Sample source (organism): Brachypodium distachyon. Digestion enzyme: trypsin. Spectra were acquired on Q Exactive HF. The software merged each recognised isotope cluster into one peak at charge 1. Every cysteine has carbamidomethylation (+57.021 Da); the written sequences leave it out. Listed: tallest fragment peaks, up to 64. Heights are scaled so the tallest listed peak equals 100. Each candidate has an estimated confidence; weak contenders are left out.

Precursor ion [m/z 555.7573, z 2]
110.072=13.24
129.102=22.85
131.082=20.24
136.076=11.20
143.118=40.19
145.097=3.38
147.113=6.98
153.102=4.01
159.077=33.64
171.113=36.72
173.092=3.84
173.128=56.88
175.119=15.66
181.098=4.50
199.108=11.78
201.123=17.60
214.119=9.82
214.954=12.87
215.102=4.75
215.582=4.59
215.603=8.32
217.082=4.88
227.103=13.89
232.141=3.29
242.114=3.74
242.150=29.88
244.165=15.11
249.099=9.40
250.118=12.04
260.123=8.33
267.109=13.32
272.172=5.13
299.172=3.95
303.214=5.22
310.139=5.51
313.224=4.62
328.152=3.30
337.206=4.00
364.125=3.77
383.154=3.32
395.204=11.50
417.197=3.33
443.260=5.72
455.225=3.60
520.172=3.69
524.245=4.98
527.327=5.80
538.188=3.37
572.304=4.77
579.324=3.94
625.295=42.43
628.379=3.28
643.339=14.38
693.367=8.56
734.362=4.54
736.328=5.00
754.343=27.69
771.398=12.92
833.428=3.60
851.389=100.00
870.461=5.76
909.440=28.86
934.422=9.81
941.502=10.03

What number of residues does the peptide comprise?
Its length is 10 residues.

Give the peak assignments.
y1 +R 175.119; y2 +G 232.141; y3 +Y 395.204; y4 +E 524.245; y5 +T 625.295; y6 +E 754.343; y7 +P 851.389; b2 +SA 159.077; b3 +T 260.123; y6-H2O 736.328; y7-H2O(2+) 417.197; y8-H2O 934.422; b3-H2O 242.114; a2 131.082; internal TPE-H2O 310.139; internal TPE 328.152; imm Y 136.076

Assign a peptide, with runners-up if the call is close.
SATPETEYGR (prob. 0.99)